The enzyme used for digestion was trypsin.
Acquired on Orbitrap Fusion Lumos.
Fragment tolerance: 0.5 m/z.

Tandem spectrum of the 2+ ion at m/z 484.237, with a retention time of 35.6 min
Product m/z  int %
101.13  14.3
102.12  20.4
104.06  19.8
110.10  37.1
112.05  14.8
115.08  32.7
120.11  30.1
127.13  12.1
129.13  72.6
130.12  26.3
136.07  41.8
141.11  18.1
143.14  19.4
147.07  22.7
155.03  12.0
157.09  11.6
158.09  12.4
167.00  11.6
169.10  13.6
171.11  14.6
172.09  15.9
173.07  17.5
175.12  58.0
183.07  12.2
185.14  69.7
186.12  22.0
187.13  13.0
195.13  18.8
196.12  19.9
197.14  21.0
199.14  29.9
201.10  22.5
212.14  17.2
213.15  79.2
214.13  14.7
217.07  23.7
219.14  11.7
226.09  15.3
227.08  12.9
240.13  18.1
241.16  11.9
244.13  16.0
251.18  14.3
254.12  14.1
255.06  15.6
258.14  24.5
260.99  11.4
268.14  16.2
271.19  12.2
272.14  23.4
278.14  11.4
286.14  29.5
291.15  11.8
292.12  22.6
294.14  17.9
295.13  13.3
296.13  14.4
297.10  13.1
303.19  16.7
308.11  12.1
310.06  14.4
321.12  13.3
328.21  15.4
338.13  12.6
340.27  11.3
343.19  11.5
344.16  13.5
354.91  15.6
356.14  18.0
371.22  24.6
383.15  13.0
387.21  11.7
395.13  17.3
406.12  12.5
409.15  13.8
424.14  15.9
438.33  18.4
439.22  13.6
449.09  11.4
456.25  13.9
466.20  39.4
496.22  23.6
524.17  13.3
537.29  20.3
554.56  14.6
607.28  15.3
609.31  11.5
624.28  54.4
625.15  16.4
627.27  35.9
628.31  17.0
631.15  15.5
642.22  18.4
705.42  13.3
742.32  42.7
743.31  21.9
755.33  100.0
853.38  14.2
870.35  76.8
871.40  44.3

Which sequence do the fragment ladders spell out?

The precursor, m/z 484.237 with charge state 2+, has neutral mass 966.459 Da.

Start at 19.018 (water plus a proton) and follow the y series from the C-terminus:
y1 147.07: +128.05 = K/Q
y2 303.19: +156.12 = R
y3 466.20: +163.01 = Y
y4 537.29: +71.09 = A
y5 624.28: +86.99 = S
y6 755.33: +131.05 = M
y7 870.35: +115.02 = D
Last y ion to MH+: 97.12 = P

b series, read from the N-terminus, beginning at a proton (1.007):
b2 213.15: +212.14 = tentatively D + P, or L/I + V, order unknown
b3 344.16: +131.01 = M

The peptide PDMSAYRK is the match, with a theoretical mass of 966.459 Da. These steps cannot tell K from Q.

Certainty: confident, 99%
Fragment ions:
mz,ion
104.06,immonium M
129.13,y1-H2O
136.07,immonium Y
147.07,y1
185.14,a2
213.15,b2
286.14,y2-NH3
303.19,y2
344.16,b3
466.20,y3
537.29,y4
607.28,y5-NH3
624.28,y5
625.15,y5 iso1
755.33,y6
853.38,y7-NH3
870.35,y7
871.40,y7 iso1